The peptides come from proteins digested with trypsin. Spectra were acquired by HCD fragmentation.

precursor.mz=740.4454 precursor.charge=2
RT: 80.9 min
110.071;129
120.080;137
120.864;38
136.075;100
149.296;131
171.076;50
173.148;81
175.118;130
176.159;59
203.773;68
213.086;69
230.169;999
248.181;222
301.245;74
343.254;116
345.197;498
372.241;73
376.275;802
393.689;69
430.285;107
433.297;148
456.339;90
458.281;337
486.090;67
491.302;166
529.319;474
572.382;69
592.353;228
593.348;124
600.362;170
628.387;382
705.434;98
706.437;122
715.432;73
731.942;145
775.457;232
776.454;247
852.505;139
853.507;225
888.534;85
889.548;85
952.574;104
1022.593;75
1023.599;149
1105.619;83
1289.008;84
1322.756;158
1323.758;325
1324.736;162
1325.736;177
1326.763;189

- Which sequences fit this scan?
  (tmt)-DIAVFITDK(tmt)
Confidence in the match: 0.99

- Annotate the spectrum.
  120.080 [imm. F] | 230.169 [whole tag] | 345.197 [b1] | 376.275 [y1] | 430.285 [a2] | 458.281 [b2] | 491.302 [y2] | 529.319 [b3] | 592.353 [y3] | 628.387 [b4] | 705.434 [y4] | 775.457 [b5] | 852.505 [y5] | 888.534 [b6]

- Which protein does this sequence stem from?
  Nucleolar protein 9 (NOP9, Q86U38, Homo sapiens), residues 267 to 275 (shared; other genes: 1).

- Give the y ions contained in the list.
  y1, y2, y3, y4 and y5.

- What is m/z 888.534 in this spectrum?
  m/z 888.534 = b6; the first 6 residues (DIAVFI), charge 1+.